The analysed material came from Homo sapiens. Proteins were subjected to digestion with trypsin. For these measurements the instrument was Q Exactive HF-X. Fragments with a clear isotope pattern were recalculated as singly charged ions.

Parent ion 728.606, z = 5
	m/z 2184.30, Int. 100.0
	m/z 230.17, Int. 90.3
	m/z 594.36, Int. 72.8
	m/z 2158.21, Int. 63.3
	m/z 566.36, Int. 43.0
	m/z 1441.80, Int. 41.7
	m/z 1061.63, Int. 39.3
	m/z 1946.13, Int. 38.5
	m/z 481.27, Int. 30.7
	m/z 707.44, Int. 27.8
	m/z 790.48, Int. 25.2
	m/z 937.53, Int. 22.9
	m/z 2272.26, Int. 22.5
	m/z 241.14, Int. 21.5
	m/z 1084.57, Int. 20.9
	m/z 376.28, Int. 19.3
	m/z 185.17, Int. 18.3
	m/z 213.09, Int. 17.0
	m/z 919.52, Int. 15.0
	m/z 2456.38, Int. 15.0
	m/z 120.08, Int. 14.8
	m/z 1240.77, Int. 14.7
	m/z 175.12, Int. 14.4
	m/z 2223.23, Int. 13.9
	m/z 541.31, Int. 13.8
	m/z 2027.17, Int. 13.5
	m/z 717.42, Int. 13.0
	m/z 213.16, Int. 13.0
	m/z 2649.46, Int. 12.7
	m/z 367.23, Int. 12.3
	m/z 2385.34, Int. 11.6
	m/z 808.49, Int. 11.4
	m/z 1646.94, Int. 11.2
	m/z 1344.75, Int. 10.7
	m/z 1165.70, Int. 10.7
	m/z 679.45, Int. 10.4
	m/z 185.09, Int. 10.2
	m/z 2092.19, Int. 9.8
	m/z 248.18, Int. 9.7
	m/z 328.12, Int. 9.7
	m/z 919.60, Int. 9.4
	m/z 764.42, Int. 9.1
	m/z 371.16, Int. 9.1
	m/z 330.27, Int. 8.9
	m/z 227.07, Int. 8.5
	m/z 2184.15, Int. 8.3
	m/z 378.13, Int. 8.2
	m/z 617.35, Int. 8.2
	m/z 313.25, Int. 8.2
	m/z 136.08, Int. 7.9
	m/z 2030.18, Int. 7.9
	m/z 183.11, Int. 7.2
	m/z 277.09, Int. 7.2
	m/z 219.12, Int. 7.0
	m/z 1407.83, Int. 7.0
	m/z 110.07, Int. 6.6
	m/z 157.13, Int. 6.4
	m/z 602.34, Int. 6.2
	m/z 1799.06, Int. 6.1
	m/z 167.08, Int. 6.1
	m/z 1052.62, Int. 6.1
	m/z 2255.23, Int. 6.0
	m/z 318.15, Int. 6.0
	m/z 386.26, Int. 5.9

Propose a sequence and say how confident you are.
[+229.1629]-HNLITEM[+15.9949]VALNPDFK[+229.1629]PPADYK[+229.1629]PPATR
Certainty: near certain

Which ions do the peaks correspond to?
* 175.12 = y1
* 541.31 = y5
* 1061.63 = y7
* 1344.75 = y10
* 1441.80 = y11
* 1799.06 = y12
* 1946.13 = y13
* 2158.21 = y15
* 2272.26 = y16
* 2385.34 = y17
* 2456.38 = y18
* 367.23 = b1
* 481.27 = b2
* 241.14 = b2(2+)
* 594.36 = b3
* 707.44 = b4
* 808.49 = b5
* 937.53 = b6
* 1084.57 = b7
* 2255.23 = y16-NH3
* 790.48 = b5-H2O
* 919.52 = b6-H2O
* 566.36 = a3
* 679.45 = a4
* 185.09 = internal-PD-CO
* 213.09 = internal-PD
* 277.09 = internal-EM[+15.9949]
* 318.15 = internal-M[+15.9949]VA
* 378.13 = internal-TEM[+15.9949]
* 717.42 = internal-PDFK[+229.1629]
* 110.07 = immonium H
* 120.08 = immonium F
* 136.08 = immonium Y
* 230.17 = tag ion

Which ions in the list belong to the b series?
b1, b2, b3, b4, b5, b6 and b7.

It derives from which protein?
Splicing factor 1 (SF1, Q15637), residues 110 to 135.

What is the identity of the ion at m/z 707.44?
m/z 707.44: b4, the first 4 residues (HNLI), charge 1+.